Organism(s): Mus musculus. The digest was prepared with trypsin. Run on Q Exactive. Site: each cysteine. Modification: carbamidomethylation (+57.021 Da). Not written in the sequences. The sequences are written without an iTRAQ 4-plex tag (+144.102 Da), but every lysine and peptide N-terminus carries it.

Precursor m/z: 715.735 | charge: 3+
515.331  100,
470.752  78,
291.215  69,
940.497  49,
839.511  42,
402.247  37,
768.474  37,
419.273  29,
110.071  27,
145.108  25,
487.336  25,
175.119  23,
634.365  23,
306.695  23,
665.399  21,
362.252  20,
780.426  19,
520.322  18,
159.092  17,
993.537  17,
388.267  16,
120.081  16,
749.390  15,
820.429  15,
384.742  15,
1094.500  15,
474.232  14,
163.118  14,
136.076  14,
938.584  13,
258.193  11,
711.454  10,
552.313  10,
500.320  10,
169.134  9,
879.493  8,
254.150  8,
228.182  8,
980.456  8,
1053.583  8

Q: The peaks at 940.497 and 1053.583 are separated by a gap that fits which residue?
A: The separation is 113.086, consistent with leucine or isoleucine (L/I) at residue mass 113.084.

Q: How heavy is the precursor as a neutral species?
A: First m/z − 1.00728, then × 3: 2144.183 Da.

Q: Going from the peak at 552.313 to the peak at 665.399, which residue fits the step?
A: For a gap of 113.086, the match is leucine or isoleucine (L/I), with residue mass 113.084.

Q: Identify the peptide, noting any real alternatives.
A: RPLQEGDIVNVDITLYR - fairly confident

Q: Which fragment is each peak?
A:
  136.076 immonium Y
  145.108 whole tag
  175.119 y1
  470.752 b7^2+
  552.313 y4
  665.399 y5
  780.426 y6
  879.493 y7
  940.497 b7
  993.537 y8
  1053.583 b8